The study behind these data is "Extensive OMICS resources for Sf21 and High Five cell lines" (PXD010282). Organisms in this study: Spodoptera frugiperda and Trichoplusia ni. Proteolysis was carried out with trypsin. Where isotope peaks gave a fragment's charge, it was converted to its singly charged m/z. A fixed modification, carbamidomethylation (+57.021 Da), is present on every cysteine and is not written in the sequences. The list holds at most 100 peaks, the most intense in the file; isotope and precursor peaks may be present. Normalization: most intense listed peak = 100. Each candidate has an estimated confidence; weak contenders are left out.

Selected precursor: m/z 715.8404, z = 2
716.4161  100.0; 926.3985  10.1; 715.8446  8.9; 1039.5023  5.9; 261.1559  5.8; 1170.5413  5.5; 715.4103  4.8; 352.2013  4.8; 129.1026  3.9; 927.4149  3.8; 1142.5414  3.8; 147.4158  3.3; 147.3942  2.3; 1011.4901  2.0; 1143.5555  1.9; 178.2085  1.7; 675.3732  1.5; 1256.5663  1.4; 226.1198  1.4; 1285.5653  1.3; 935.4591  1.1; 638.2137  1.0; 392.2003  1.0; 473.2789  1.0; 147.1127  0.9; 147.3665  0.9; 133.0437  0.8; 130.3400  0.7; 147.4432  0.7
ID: YRESFGGELMNK
Posterior probability: 90%
Modified residues: none | Molecular formula: C62H95N17O20S | Theoretical neutral mass: 1429.6660 Da | Explained intensity: 26% | Bonds covered: 4 of 11 | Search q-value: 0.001 | Measured neutral mass: 1429.666 Da
Annotation:
ion	m/z
b8	926.3985
prec 2+	715.8446
b9	1039.5023
y2	261.1559
b10	1170.5413
y1-H2O	129.1026
a10	1142.5414
a9	1011.4901
y3	392.2003
y1	147.1127